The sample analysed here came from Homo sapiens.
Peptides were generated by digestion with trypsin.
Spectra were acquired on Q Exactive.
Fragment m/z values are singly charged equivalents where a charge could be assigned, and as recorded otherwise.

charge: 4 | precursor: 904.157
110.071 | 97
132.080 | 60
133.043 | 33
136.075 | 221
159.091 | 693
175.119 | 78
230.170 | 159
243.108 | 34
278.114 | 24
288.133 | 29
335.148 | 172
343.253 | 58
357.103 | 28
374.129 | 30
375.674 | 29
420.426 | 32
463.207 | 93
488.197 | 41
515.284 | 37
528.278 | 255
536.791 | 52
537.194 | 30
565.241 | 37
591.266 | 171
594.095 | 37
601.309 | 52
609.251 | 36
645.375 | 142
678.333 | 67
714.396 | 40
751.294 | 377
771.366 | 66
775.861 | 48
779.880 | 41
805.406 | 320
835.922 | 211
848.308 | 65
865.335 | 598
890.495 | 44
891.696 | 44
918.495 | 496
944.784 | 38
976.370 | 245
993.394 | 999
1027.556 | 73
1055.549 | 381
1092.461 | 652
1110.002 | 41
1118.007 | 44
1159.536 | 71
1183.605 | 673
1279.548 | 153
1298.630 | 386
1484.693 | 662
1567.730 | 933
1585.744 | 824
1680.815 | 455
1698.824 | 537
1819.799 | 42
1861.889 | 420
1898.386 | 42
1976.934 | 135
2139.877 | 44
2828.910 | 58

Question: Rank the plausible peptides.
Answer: (+229.16)-LSSQC(+57.02)LHQN(+0.98)GETLYNSGDTWVQNC(+57.02)QQC(+57.02)R
How sure: 95%

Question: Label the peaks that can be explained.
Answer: 110.071: H immonium; 133.043: C(cam) immonium; 136.075: Y immonium; 159.091: W immonium; 175.119: y1; 230.170: whole tag; 243.108: QN internal; 278.114: YN internal; 288.133: TW internal; 335.148: y2; 343.253: b1; 374.129: NSGD internal; 463.207: y3; 528.278: b7^2; 591.266: y4; 645.375: b4; 678.333: b10^2; 751.294: y5; 805.406: b5; 848.308: y6-17; 865.335: y6; 890.495: a6; 918.495: b6; 976.370: y7-17; 993.394: y7; 1027.556: a7; 1055.549: b7; 1092.461: y8; 1118.007: b18^2; 1159.536: b19-18^2; 1183.605: b8; 1298.630: b9; 1484.693: b11; 1567.730: b12-18; 1585.744: b12; 1680.815: b13-18; 1698.824: b13; 1861.889: b14